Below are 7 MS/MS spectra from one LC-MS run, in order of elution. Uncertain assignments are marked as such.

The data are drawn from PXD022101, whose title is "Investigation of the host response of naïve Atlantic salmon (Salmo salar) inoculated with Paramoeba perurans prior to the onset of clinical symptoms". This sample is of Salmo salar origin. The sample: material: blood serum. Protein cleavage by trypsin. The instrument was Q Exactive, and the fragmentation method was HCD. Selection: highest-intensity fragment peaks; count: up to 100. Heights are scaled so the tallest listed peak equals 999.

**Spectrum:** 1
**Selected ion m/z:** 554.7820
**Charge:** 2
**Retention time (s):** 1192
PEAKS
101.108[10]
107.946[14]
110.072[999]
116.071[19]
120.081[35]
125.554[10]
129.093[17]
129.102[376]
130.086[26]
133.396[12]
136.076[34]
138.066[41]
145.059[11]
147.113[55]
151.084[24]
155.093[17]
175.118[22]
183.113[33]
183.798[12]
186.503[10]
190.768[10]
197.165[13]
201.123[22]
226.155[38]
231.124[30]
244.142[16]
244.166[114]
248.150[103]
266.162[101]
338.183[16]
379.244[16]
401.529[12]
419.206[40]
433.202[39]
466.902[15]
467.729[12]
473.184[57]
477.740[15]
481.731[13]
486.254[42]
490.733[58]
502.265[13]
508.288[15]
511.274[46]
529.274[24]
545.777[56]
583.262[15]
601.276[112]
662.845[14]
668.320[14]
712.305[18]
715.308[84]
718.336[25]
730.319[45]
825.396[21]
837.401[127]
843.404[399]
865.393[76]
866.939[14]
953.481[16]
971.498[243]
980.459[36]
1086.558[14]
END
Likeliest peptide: no reliable match

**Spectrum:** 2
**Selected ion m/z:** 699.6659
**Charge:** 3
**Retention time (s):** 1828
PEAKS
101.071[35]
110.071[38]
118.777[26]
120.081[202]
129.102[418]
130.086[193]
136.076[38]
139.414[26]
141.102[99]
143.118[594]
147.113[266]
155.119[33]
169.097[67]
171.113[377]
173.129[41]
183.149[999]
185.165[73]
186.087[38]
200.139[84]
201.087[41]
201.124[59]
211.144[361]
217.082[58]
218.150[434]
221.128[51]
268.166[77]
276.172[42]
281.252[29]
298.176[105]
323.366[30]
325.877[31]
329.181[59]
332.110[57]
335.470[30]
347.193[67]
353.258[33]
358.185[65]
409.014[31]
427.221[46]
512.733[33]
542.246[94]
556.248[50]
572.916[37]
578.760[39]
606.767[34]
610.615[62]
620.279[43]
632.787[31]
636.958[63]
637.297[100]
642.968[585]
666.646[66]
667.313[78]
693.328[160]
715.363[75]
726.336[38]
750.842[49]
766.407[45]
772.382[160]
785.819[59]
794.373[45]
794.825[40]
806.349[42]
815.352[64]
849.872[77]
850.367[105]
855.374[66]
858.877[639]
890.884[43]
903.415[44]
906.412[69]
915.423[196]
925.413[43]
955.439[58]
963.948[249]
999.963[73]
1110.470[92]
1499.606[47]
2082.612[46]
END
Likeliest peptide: not identified

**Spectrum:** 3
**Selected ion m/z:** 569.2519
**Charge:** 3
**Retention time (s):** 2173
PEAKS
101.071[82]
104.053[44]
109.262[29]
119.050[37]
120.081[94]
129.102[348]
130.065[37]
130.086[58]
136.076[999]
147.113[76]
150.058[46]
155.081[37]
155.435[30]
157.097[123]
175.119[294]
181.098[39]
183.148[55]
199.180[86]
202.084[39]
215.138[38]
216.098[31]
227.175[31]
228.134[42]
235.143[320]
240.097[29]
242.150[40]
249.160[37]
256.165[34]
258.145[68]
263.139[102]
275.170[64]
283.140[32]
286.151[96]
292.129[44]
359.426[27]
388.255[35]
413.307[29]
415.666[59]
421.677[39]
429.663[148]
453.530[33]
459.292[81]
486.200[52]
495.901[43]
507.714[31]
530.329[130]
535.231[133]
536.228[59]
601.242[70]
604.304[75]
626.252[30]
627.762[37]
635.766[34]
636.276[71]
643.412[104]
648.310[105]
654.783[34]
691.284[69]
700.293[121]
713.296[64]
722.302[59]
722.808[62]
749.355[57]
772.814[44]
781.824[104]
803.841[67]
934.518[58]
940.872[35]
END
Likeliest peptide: VYEIGEEVTLAC(+57.02)ER with a calcium ion in place of two protons (+37.947 Da) (unlocalised) - 0.90
Fragment annotation: 136.076 immonium Y | 175.119 y1 | 215.138 internal TL | 235.143 a2 | 263.139 b2 | 286.151 y2-H2O | 535.231 y4 | 536.228 y13^3 | 601.242 y10^2 | 648.310 y5 | 713.296 y12-H2O^2 | 722.302 y12^2 | 722.808 y12^2 13C | 749.355 y6 | 803.841 y13^2

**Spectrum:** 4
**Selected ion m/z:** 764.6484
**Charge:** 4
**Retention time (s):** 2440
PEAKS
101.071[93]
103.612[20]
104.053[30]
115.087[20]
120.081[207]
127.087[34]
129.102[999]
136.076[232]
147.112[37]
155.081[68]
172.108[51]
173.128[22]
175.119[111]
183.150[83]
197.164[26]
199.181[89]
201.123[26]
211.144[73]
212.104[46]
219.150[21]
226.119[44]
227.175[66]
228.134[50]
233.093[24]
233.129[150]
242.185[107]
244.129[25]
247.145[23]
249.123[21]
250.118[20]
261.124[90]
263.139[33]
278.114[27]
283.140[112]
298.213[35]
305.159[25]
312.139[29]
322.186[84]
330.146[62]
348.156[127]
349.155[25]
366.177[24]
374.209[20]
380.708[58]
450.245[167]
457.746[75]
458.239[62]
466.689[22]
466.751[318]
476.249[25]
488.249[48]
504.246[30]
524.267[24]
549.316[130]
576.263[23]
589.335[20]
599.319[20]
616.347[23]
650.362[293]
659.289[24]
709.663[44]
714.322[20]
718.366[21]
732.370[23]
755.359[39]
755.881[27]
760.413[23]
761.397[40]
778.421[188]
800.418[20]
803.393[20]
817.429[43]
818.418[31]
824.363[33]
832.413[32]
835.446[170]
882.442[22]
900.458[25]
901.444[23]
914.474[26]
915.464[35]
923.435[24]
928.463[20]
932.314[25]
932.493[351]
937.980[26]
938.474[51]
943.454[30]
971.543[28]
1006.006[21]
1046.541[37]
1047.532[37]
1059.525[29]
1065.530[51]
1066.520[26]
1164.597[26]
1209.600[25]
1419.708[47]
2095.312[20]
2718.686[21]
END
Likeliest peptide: IKPYSPMTFVQTDKPIYNPGQTVQFR - 0.98
Modifications: none
Fragment annotation: 101.071 immonium Q | 104.053 immonium M | 120.081 immonium F | 127.087 internal PG-CO | 136.076 immonium Y | 155.081 internal PG | 173.128 internal TV-CO | 175.119 y1 | 183.150 internal PI-CO | 201.123 internal TV | 211.144 internal PI | 212.104 internal NP | 219.150 internal FV-CO | 228.134 internal VQ | 233.129 internal PY-CO | 242.185 b2 | 244.129 internal DK | 247.145 internal FV | 249.123 internal TF | 250.118 internal YN-CO | 261.124 internal PY | 278.114 internal YN | 283.140 internal PGQ | 305.159 y2-NH3 | 312.139 internal PMT-H2O | 322.186 y2 | 330.146 internal PMT | 348.156 internal PYS | 374.209 internal PIY | 380.708 y6-H2O^2 | 450.245 y3 | 457.746 y8-H2O^2 | 458.239 y8-NH3^2 | 466.751 y8^2 | 476.249 internal KPYS | 488.249 internal PIYN | 524.267 b9-H2O^2 | 549.316 y4 | 589.335 b5 | 650.362 y5 | 760.413 y6-H2O | 761.397 y6-NH3 | 778.421 y6 | 817.429 b7 | 818.418 y7-NH3 | 835.446 y7 | 900.458 b8-H2O | 901.444 b8-NH3 | 914.474 y8-H2O | 915.464 y8-NH3 | 932.493 y8 | 937.980 y16-NH3^2 | 938.474 y16-NH3^2 13C | 1046.541 y9 | 1047.532 b9-H2O | 1065.530 b9 | 1164.597 b10 | 1209.600 y10

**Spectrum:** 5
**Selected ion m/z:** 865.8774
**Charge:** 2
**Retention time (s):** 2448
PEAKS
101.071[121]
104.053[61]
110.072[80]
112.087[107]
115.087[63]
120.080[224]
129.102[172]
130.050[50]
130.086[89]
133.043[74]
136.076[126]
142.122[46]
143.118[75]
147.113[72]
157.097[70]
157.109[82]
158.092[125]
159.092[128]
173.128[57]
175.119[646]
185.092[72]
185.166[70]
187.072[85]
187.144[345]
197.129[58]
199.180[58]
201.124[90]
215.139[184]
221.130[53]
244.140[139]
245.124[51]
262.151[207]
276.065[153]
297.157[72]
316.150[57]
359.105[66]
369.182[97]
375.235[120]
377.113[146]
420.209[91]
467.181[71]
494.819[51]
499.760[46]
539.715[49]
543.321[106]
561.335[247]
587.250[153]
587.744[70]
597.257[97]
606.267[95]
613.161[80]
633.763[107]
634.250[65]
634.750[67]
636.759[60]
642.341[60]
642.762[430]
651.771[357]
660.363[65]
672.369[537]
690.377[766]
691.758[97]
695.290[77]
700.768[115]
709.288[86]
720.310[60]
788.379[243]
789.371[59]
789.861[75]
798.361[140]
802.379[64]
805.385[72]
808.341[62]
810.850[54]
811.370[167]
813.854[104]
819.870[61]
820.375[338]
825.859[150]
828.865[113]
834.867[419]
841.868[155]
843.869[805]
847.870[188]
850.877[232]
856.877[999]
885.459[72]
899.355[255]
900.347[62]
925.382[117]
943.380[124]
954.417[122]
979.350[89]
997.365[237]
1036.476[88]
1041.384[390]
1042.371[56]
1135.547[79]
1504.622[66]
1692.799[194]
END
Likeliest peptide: TLVDEVC(+57.02)ADESVLSR, carrying a calcium ion in place of two protons (+37.947 Da) at an undetermined site - 0.90
Fragment annotation: 112.087 immonium R-NH3 | 133.043 immonium C(cam) | 157.109 y1-H2O | 158.092 y1-NH3 | 175.119 y1 | 187.144 a2 | 197.129 b2-H2O | 215.139 b2 | 244.140 y2-H2O | 245.124 y2-NH3 | 262.151 y2 | 316.150 internal ESV | 375.235 y3 | 467.181 b4 | 543.321 y5-H2O | 561.335 y5 | 672.369 y6-H2O | 690.377 y6 | 695.290 b6 | 700.768 y12-NH3^2 | 709.288 y12^2 | 788.379 y7-NH3 | 856.877 p-H2O^2 | 1036.476 y9 | 1041.384 b9 | 1135.547 y10

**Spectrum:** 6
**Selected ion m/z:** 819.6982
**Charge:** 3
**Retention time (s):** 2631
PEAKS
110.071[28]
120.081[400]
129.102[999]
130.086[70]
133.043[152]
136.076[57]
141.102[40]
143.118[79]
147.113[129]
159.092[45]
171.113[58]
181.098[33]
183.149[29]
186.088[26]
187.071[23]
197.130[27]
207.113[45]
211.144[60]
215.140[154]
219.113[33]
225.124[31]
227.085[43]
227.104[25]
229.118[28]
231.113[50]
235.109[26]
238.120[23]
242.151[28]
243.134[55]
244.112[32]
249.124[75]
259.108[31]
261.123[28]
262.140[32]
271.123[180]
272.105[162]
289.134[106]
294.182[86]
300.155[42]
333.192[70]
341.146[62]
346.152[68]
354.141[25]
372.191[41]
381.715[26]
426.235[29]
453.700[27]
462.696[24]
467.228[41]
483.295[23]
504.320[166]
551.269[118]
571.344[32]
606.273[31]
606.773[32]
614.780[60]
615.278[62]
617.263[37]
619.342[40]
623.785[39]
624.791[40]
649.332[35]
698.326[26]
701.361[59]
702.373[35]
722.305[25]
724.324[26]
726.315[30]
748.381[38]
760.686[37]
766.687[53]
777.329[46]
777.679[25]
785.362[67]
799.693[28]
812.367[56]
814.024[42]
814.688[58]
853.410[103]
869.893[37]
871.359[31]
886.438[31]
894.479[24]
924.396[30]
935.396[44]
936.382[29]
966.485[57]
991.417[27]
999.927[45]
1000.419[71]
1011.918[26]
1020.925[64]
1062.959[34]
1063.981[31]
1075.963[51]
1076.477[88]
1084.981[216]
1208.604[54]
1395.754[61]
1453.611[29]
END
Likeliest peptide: C(+57.02)KGLEMDAVAVTEEGQPYFFK with a calcium ion in place of two protons (+37.947 Da) (unlocalised) - 0.90
Fragment annotation: 120.081 immonium F | 129.102 y1-H2O | 130.086 y1-NH3 | 133.043 a1 | 136.076 immonium Y | 147.113 y1 | 242.151 internal AVA | 271.123 b2-H2O | 272.105 b2-NH3 | 289.134 b2 | 294.182 y2 | 300.155 internal GLE | 346.152 b3 | 701.361 y5 | 777.329 b14-H2O^2 | 812.367 y14^2 | 814.024 p-NH3^3 | 869.893 y15^2 | 886.438 y7 | 935.396 y16^2 | 991.417 y17-NH3^2 | 999.927 y17^2 | 1000.419 b18-NH3^2 | 1075.963 y19-H2O^2 | 1076.477 y19-NH3^2 | 1084.981 y19^2 | 1453.611 y12

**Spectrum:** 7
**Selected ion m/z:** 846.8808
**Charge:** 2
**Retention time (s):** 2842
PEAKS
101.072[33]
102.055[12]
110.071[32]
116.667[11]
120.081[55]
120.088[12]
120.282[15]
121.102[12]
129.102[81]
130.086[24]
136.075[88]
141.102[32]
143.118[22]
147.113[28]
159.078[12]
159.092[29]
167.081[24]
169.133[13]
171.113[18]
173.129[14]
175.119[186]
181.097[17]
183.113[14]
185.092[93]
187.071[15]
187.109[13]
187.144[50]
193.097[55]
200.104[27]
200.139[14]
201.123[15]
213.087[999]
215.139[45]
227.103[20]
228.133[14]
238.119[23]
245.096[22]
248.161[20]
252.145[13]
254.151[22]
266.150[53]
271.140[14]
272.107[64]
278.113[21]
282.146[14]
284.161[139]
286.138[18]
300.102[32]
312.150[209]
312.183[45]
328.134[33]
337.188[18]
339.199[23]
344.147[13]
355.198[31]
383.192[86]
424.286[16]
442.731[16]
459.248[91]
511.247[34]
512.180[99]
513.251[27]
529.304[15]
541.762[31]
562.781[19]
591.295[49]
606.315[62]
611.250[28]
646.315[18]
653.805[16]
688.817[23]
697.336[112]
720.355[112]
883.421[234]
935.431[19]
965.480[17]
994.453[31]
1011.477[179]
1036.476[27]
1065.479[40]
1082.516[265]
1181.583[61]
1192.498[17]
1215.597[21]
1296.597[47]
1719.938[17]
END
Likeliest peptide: C(+39.99)GVPDVAQYNFFHR - 0.70 / something else - 0.30
Fragment annotation: 101.072 immonium Q | 110.071 immonium H | 120.081 immonium F | 136.075 immonium Y | 143.118 internal VA-CO | 171.113 internal VA | 175.119 y1 | 185.092 internal PD-CO | 200.104 internal AQ | 213.087 internal PD | 254.151 internal GVP | 272.107 a3 | 278.113 internal YN | 286.138 internal DVA | 300.102 b3 | 383.192 internal PDVA | 459.248 y3 | 512.180 b5 | 541.762 y8^2 | 591.295 y9^2 | 606.315 y4 | 611.250 b6 | 688.817 y11-NH3^2 | 697.336 y11^2 | 720.355 y5 | 883.421 y6 | 994.453 y7-NH3 | 1011.477 y7 | 1065.479 y8-NH3 | 1082.516 y8 | 1181.583 y9 | 1296.597 y10